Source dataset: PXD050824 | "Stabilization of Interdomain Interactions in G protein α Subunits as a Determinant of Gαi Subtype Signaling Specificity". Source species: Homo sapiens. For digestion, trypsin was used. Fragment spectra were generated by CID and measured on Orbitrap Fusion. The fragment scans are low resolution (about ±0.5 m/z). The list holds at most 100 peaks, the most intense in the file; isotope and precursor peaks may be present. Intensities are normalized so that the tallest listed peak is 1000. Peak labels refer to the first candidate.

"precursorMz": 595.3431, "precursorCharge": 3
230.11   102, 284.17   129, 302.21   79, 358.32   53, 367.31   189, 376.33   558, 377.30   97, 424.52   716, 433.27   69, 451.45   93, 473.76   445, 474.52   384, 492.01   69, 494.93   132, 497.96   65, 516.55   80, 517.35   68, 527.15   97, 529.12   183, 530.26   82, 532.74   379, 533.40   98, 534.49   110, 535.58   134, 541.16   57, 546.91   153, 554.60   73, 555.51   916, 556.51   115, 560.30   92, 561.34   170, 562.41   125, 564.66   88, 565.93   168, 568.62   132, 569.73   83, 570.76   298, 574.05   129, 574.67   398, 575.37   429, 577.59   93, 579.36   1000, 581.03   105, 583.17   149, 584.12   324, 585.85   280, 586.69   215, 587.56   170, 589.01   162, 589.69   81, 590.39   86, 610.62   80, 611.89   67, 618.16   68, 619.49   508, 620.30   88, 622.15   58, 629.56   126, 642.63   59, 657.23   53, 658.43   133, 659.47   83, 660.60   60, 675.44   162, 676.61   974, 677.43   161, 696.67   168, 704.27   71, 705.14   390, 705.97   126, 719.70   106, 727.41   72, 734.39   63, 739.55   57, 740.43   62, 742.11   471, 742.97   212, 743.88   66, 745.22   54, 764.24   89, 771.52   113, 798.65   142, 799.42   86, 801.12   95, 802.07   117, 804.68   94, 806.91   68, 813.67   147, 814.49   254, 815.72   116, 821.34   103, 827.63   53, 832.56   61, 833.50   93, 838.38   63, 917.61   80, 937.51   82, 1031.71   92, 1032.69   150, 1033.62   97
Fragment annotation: 376.33 y(1), 424.52 y(3)++, 473.76 y(4)++, 555.51 y(5)++, 619.49 y(6)++, 676.61 y(7)++, 742.11 y(8)++, 798.65 y(9)++, 532.74 y(9)+++, 302.21 b(3), 433.27 b(4), 675.44 b(6), 838.38 b(7), 937.51 b(8), 705.14 b(10)++, 358.32 y(1)-H2O, 284.17 b(3)-H2O, 657.23 b(6)-H2O, 377.30 y(1) iso1
Assignment: TSLMNQYVNK(+229.16)K(+229.16)
ID confidence: high
PTMs: a TMT 6/10/11-plex tag on K10 and a TMT 6/10/11-plex tag on K11
Formula: C73[13C]8H136N18[15N]2O22S
Theoretical neutral mass: 1783.0068 Da
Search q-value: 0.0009
Taxon: Homo sapiens
Neutral mass: 1783.007 Da